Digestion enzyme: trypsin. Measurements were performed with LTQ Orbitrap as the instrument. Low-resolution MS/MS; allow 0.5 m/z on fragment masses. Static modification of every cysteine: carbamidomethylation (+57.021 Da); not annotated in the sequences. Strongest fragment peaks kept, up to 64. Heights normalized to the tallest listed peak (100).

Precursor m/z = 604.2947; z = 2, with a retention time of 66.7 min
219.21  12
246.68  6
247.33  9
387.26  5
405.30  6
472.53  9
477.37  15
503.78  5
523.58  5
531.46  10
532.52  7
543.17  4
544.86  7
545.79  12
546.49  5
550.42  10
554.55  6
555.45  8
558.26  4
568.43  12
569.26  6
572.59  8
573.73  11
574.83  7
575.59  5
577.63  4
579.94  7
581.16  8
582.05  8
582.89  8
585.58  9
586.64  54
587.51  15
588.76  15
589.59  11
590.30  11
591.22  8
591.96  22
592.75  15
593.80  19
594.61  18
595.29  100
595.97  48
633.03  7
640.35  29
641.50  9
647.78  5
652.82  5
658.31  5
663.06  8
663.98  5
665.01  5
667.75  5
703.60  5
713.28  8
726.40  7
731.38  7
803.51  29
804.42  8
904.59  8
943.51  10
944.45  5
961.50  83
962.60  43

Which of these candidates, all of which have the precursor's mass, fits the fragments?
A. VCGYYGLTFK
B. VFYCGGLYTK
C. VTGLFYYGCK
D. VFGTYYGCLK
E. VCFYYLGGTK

Option D: VFGTYYGCLK.

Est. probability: 99%
Fragment ions: 219.21 [a2], 247.33 [b2], 387.26 [b4-H2O], 405.30 [b4], 472.53 [y8-H2O++], 477.37 [y4], 550.42 [b5-H2O], 568.43 [b5], 595.29 [precursor-H2O++], 640.35 [y5], 641.50 [y5 13C], 731.38 [b6], 803.51 [y6], 804.42 [y6 13C], 904.59 [y7], 943.51 [y8-H2O], 961.50 [y8], 962.60 [y8 13C]